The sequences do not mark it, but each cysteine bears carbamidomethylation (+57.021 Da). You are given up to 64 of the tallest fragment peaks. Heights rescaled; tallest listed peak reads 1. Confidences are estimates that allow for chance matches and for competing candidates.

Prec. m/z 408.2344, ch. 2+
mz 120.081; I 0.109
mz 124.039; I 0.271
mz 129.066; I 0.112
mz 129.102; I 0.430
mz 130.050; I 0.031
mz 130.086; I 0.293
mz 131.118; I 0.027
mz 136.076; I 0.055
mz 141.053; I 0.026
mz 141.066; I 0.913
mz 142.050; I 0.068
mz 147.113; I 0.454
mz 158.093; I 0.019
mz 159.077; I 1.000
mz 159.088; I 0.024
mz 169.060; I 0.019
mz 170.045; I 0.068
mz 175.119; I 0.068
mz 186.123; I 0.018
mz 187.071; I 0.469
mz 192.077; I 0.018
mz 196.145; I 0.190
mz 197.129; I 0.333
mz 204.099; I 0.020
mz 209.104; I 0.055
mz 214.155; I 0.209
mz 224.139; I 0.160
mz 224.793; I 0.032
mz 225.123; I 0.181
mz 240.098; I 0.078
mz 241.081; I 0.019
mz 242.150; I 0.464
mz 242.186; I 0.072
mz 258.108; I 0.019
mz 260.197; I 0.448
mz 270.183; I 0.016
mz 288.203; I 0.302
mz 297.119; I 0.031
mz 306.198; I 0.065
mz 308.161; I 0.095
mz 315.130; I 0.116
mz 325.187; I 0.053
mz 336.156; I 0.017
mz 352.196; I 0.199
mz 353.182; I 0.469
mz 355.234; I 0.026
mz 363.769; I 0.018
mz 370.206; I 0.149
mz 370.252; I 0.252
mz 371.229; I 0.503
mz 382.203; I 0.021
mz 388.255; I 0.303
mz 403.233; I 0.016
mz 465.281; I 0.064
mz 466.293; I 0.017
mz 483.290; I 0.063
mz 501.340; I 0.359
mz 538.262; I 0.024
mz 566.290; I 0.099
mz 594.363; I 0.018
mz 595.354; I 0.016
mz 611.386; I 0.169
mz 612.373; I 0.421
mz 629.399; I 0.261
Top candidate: GEQIQLK, probability 99%
Mods: none
Elemental formula: C35H62N10O12
Mass error: -0.8 ppm
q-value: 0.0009
Protein: Complement C5 (C5, P01031)
Location: 836-842
Stretches of unproven order: G1-E2
Assignments: {"147.113": "y1 +K", "260.197": "y2 +L", "388.255": "y3 +Q", "501.340": "y4 +I", "629.399": "y5 +Q", "187.071": "b2 +GE", "315.130": "b3 +Q", "129.102": "y1-H2O", "130.086": "y1-NH3", "242.186": "y2-H2O", "371.229": "y3-NH3", "612.373": "y5-NH3", "169.060": "b2-H2O", "297.119": "b3-H2O", "538.262": "b5-H2O", "159.077": "a2", "214.155": "int(QI-CO)", "240.098": "int(EQ-H2O)", "242.150": "int(QI)", "258.108": "int(EQ)", "355.234": "int(IQL)", "370.206": "int(QIQ)", "483.290": "int(QIQL)"}

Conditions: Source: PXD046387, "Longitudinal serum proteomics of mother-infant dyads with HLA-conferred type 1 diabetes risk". Species sampled: Homo sapiens. Experimental condition: material: serum; clinical group: HLA-conferred type 1 diabetes risk. Cleaved with trypsin. Fragment spectra were generated by HCD and measured on Q Exactive HF.